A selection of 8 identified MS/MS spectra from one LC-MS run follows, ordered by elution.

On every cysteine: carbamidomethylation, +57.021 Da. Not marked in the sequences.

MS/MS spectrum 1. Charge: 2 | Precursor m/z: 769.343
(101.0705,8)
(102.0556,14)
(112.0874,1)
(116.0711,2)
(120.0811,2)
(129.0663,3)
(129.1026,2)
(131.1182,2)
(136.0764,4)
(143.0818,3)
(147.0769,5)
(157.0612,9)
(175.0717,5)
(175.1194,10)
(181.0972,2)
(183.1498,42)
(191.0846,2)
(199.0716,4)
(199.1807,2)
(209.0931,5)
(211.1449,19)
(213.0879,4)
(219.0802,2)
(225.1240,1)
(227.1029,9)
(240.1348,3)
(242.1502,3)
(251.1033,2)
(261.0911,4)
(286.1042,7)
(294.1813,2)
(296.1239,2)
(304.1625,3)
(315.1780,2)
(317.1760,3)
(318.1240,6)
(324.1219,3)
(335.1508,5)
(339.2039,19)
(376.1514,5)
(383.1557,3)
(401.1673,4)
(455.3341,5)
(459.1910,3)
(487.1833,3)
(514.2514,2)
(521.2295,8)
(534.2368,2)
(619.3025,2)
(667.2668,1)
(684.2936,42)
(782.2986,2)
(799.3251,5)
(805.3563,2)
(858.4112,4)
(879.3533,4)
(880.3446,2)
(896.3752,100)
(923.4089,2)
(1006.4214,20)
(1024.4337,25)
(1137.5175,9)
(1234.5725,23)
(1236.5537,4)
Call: SSEPIQPDYWCR, probability 99%
Modifications: only the fixed ones
Order taken from the database: none
Peak labels:
ion	m/z
y6	896.3752
y4	684.2936
int. PI-CO	183.1498
y7	1024.4337
y9	1234.5725
y7-H2O	1006.4214
int. PI	211.1449
int. PIQ	339.2039
imm E	102.0556
y1	175.1194
y8	1137.5175
b2-H2O	157.0612
int. EP	227.1029
imm Q	101.0705
y3	521.2295
b3-H2O	286.1042
y2-NH3	318.1240
b2	175.0717
y2	335.1508
a2	147.0769
y5	799.3251
int. PDY	376.1514
int. EP-H2O	209.0931
imm Y	136.0764
y6-NH3	879.3533
int. PD	213.0879
b4	401.1673
b4-H2O	383.1557
int. IQ	242.1502
b5	514.2514
y5-NH3	782.2986
y4-NH3	667.2668
imm R-NH3	112.0874

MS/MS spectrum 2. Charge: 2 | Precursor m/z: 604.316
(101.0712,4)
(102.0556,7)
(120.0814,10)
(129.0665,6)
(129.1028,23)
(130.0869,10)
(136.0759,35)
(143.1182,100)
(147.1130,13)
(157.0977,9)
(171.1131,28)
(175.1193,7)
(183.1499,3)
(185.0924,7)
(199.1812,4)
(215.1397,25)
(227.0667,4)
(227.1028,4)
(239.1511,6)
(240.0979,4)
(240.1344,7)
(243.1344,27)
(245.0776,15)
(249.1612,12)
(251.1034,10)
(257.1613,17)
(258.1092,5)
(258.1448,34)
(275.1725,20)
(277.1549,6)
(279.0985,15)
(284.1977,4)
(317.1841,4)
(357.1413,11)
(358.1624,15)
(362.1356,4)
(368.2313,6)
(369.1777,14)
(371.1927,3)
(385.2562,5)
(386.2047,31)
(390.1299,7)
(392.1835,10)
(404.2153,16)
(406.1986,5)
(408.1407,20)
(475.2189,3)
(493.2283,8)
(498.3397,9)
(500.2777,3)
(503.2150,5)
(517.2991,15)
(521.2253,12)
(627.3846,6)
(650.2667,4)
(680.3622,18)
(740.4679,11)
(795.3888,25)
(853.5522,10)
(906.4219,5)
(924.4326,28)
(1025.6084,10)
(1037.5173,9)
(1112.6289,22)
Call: GIIEDYLEQK, probability 99%
Modifications: none
Order taken from the database: G1-I2
Peak labels:
ion	m/z
a2	143.1182
imm Y	136.0759
y2-NH3	258.1448
y3-H2O	386.2047
b2	171.1131
y7	924.4326
int. IE	243.1344
y6	795.3888
int. IE-CO	215.1397
y1-H2O	129.1028
int. EDY	408.1407
y2	275.1725
y5	680.3622
y2-H2O	257.1613
y3	404.2153
int. IED	358.1624
y4	517.2991
int. DY	279.0985
int. ED	245.0776
y1	147.1130
int. YL-CO	249.1612
int. IEDY	521.2253
int. DY-CO	251.1034
int. DYL	392.1835
y1-NH3	130.0869
y8	1037.5173
int. EDY-H2O	390.1299
imm E	102.0556
int. YL	277.1549
y7-H2O	906.4219
int. EQ	258.1092
int. YLE	406.1986
imm Q	101.0712
b3	284.1977
int. EQ-H2O	240.0979
int. ED-H2O	227.0667
int. LEQ	371.1927
y4-NH3	500.2777

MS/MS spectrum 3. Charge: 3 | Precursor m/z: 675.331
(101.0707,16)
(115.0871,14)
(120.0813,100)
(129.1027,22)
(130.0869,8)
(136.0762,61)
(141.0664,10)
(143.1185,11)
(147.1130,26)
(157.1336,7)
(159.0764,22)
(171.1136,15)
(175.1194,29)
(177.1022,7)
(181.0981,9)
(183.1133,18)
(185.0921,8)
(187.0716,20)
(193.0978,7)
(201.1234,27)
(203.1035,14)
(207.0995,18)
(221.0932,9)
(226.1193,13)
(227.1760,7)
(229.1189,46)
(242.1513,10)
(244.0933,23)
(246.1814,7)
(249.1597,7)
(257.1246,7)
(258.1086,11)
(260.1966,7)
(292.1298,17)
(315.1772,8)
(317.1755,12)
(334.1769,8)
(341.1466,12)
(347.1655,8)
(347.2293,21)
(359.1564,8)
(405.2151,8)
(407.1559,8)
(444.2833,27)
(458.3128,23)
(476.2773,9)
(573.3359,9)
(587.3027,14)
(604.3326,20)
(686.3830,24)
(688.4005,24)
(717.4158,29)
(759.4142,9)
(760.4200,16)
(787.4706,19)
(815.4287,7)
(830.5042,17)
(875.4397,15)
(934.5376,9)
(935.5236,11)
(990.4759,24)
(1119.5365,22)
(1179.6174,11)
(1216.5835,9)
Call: GEAGNTITGFNFEGNAPSLK, probability 90%
Modifications: none
Order taken from the database: G1-E2, G4-F12, G14-A16
Peak labels:
ion	m/z
imm F	120.0813
y4	444.2833
y1	147.1130
y7	686.3830
a2	159.0764
y1-H2O	129.1027
y3	347.2293
b2	187.0716
b3	258.1086
y1-NH3	130.0869
y5-H2O^2	249.1597
y2	260.1966
y8	815.4287

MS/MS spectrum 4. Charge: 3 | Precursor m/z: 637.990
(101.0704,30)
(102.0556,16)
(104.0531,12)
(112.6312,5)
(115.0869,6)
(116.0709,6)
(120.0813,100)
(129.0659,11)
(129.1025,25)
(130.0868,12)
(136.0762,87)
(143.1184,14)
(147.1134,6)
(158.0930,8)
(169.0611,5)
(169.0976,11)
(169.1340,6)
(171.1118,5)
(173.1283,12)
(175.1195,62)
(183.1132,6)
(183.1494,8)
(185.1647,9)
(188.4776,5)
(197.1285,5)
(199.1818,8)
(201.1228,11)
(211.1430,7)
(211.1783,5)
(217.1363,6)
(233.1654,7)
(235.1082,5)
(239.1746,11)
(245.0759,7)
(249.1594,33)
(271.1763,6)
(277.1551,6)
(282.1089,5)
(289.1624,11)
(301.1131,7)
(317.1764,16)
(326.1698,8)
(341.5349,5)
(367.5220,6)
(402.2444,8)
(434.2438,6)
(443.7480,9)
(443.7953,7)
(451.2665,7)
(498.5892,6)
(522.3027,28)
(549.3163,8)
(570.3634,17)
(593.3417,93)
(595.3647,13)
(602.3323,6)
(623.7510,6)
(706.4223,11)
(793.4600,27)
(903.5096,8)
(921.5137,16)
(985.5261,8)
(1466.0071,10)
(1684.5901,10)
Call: IYGDEGNLEQSLAAYLR, probability 99%
Modifications: none
Order taken from the database: I1-Y2, G3-E9, Y15-L16
Peak labels:
ion	m/z
y5	593.3417
imm Y	136.0762
y1	175.1195
a2	249.1594
imm Q	101.0704
y4	522.3027
y7	793.4600
imm E	102.0556
y8	921.5137
int. SL-CO	173.1283
int. SL	201.1228
y6	706.4223
y8-H2O	903.5096
y1-NH3	158.0930
int. EGN	301.1131
y3	451.2665
int. DE	245.0759
y3-NH3	434.2438
b2	277.1551
int. SL-H2O	183.1132
y2-NH3	271.1763
int. AY	235.1082

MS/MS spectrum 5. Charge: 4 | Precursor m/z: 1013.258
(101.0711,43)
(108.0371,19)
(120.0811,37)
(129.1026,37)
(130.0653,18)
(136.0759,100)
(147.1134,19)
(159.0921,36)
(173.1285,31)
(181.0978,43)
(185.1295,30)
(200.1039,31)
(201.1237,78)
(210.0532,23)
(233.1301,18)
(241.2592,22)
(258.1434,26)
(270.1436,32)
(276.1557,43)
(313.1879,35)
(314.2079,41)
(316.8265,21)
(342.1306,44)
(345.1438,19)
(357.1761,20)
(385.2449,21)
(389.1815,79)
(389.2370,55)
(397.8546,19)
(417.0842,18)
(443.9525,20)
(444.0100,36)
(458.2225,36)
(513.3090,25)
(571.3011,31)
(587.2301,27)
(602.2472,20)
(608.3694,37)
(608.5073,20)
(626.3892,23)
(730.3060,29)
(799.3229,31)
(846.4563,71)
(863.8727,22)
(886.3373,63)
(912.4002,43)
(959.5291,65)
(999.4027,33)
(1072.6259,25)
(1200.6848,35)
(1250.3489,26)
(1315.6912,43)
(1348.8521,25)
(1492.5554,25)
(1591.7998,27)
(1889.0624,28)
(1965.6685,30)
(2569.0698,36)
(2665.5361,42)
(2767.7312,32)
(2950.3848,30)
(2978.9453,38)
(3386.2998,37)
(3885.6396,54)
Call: SIIAQLPEDPYQSIPTASDDSETIYDGALLSQEIIEK, probability 90%
Modifications: none
Order taken from the database: S1-I2, P7-D26, G27-A28, S31-I34
Peak labels:
ion	m/z
imm Y	136.0759
int. PYQ	389.1815
b2	201.1237
y7	846.4563
y3	389.2370
int. PED	342.1306
y2	276.1557
imm Q	101.0711
b3	314.2079
y1-H2O	129.1026
int. LSQE	458.2225
int. IAQ	313.1879
y11	1200.6848
int. PTA	270.1436
a2	173.1285
int. PEDPYQ	730.3060
int. PTASDD	587.2301
y2-H2O	258.1434
y9	1072.6259
b5	513.3090
b6	626.3892
b4	385.2449
int. PTAS	357.1761
int. PEDPY	602.2472
int. SQE	345.1438
y1	147.1134

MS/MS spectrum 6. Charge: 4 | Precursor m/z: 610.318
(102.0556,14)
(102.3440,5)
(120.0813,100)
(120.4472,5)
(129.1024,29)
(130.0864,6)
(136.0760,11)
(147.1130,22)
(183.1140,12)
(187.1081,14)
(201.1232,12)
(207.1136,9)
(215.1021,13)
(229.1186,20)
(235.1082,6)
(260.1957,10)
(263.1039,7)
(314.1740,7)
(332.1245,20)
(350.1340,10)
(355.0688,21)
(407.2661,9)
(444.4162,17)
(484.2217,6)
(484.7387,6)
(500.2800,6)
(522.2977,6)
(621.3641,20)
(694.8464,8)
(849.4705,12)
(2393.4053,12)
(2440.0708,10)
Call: FSDVAGVDEAKEELVEVVDFLK, probability 90%
Modifications: none
Order taken from the database: F1-S2, V4-V15, E16-V17
Peak labels:
ion	m/z
imm F	120.0813
y1-H2O	129.1024
y1	147.1130
y5	621.3641
int. VE	229.1186
b3-H2O	332.1245
int. DV-CO	187.1081
imm E	102.0556
int. DV	215.1021
int. VE-CO	201.1232
y7	849.4705
b3	350.1340
y2	260.1957
a2	207.1136
y3	407.2661
int. VVD	314.1740
int. DF	263.1039
y4	522.2977
b2	235.1082
y1-NH3	130.0864

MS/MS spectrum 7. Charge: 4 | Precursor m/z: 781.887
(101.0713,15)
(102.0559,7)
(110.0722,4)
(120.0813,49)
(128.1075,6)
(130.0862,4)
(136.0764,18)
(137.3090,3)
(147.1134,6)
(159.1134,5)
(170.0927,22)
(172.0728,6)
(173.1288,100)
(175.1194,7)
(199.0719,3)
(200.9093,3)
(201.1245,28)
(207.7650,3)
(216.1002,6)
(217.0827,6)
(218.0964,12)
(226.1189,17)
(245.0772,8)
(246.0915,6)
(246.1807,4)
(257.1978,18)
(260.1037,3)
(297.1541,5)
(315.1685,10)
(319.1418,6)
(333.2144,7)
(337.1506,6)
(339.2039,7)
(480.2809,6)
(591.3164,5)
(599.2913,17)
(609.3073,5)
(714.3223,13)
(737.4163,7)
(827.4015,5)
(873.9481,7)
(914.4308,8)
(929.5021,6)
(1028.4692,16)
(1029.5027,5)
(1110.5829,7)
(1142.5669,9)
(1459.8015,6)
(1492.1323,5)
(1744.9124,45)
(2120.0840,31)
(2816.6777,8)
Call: TVNMDEESVDFISQASHALEAIKEFSVK, probability 90%
Modifications: none
Order taken from the database: T1-V2, M4-V9, D10-F11, S13-I22, K23-E24
Peak labels:
ion	m/z
a2	173.1288
imm F	120.0813
y16	1744.9124
y19	2120.0840
b2	201.1245
imm Q	101.0713
int. NM-CO	218.0964
b3	315.1685
int. DE	245.0772
y6	737.4163
imm E	102.0559
y3	333.2144
int. NM	246.0915
int. ES	217.0827
y4	480.2809
y1	147.1134
y17^2	929.5021
y5-H2O	591.3164
b3-H2O	297.1541
imm H	110.0722
y1-NH3	130.0862
y2	246.1807
int. ES-H2O	199.0719
Apparently also in the isolation window: NGFEPQLIETALNSLDFYNR [z=3] - b2 172.0728, y1 175.1194, b3 319.1418, y4 599.2913, y5 714.3223, y6 827.4015, y7 914.4308

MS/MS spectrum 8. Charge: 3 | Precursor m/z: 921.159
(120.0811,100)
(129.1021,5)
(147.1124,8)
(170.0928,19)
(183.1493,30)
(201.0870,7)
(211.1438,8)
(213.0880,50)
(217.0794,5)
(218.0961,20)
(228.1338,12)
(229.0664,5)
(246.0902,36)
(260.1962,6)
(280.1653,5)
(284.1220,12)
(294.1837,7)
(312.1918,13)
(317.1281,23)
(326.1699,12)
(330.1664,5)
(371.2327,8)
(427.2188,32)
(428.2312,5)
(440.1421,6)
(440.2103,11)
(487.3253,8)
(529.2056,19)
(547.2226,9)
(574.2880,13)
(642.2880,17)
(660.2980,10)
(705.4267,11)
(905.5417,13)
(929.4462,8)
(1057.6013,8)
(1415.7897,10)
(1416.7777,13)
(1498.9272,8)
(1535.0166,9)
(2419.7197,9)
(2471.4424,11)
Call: NMAETIPITDFLPDINASLAFVQLK, probability 90%
Modifications: none
Order taken from the database: N1-M2, E4-T5, P7-L12, P13-A17, S18-L19, A20-F21, V22-Q23
Peak labels:
ion	m/z
imm F	120.0811
int. PD	213.0880
b2	246.0902
int. PITD	427.2188
int. IP-CO	183.1493
b3	317.1281
a2	218.0961
b5-H2O	529.2056
b6-H2O	642.2880
y8	905.5417
int. PITDF	574.2880
int. TIP	312.1918
int. IN	228.1338
int. LPD	326.1699
y6	705.4267
int. PDIN	440.2103
b6	660.2980
y13	1415.7897
b5	547.2226
y3-NH3	371.2327
int. IP	211.1438
y1	147.1124
y4	487.3253
int. AE	201.0870
y2	260.1962
int. TD	217.0794
y1-H2O	129.1021
int. ITD	330.1664
b2-NH3	229.0664

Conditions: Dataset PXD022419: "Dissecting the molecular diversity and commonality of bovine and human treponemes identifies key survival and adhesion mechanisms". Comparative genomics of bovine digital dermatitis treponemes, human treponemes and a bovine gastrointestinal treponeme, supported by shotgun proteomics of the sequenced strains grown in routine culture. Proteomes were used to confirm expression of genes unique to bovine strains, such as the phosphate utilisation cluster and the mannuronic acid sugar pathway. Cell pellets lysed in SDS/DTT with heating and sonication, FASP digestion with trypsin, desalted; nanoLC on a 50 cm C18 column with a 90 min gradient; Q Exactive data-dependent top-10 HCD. Sample details: material: cell pellet. Peptides were generated by digestion with trypsin. Instrument for these spectra: Q Exactive.